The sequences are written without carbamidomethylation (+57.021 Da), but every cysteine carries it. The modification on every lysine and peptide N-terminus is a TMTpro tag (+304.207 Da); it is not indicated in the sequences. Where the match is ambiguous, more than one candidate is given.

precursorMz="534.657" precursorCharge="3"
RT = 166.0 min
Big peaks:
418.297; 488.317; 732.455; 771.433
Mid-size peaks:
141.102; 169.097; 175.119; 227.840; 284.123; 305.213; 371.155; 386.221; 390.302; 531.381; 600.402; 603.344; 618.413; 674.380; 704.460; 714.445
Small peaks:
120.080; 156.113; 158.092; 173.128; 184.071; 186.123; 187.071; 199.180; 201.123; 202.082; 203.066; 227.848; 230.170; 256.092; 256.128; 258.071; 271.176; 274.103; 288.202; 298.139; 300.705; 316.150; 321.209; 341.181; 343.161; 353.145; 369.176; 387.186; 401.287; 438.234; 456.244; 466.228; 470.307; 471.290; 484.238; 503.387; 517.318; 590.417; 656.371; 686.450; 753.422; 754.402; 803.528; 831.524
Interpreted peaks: 175.119: y1; 288.202: y2; 401.287: y3; 488.317: y4; 603.344: y5; 674.380: y6; 771.433: y7; 386.221: y7++; 418.297: b1; 531.381: b2; 618.413: b3; 732.455: b4; 831.524: b5; 158.092: y1-NH3; 271.176: y2-NH3; 470.307: y4-H2O; 471.290: y4-NH3; 656.371: y6-H2O; 753.422: y7-H2O; 754.402: y7-NH3; 600.402: b3-H2O; 714.445: b4-H2O; 390.302: a1; 503.387: a2; 590.417: a3; 704.460: a4; 803.528: a5; 141.102: int. PA-CO; 169.097: int. PA; 173.128: int. IS-CO; 184.071: int. SN-H2O; 187.071: int. AD; 201.123: int. IS; 202.082: int. SN; 203.066: int. DS; 256.092: int. ADS-H2O; 274.103: int. ADS; 284.123: int. PAD; 298.139: int. DSL-H2O; 316.150: int. DSL; 371.155: int. PADS; 387.186: int. ADSL; 484.238: int. PADSL; 305.213: tag ion
Top hit: IISNVPADSLIR (prob. 99%)
PTMs: only the fixed ones
Chemical formula: C65[13C]7H125N17[15N]2O21
Monoisotopic mass: 1600.9473 Da
Matched intensity: 91%
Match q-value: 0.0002
Protein: Tyrosine-protein kinase BAZ1B (BAZ1B, Q9UIG0)

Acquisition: Species sampled: Homo sapiens. Sample details: method: TMTpro 18-plex, Orbitrap HCD MS2. Digestion protease: trypsin. Ions fragmented via HCD.